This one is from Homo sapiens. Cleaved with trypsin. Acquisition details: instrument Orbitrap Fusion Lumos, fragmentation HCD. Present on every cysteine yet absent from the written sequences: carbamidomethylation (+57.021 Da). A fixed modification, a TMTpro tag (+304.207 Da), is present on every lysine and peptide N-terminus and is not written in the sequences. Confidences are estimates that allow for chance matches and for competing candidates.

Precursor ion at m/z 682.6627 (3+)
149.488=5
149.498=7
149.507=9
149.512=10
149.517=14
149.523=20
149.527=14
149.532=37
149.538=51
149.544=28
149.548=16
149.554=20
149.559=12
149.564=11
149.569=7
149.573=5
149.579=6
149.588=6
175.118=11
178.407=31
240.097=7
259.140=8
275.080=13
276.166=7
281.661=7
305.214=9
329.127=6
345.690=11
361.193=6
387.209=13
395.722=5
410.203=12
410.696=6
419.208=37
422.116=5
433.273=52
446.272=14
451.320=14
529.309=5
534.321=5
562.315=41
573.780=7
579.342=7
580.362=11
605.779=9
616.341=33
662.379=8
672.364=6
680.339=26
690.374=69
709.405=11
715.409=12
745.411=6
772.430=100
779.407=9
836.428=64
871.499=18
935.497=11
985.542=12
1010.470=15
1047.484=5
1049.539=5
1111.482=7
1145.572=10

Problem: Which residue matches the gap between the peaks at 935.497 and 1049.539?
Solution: The match is asparagine (N): gap 114.042, residue mass 114.043.

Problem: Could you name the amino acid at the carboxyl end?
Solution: Arginine, written R.

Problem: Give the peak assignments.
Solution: 175.118: y1, 259.140: y2-NH3, 276.166: y2, 305.214: cleaved tag, 410.203: y8-NH3^2+, 422.116: int(M[Oxidation]CN), 433.273: b1, 446.272: y4, 529.309: y5-CH4SO, 534.321: a2, 562.315: b2, 616.341: y6-CH4SO, 662.379: a3, 672.364: b3-H2O, 680.339: y6, 690.374: b3, 715.409: y7-CH4SO, 772.430: y8-CH4SO, 779.407: y7, 836.428: y8, 871.499: y9-CH4SO, 935.497: y9, 985.542: y10-CH4SO, 1047.484: b6-CH4SO, 1049.539: y10, 1111.482: b6, 1145.572: y11-CH4SO

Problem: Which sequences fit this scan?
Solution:
#1 QEQM[Oxidation]CNVGVSM[Oxidation]GLTR - confident, 99%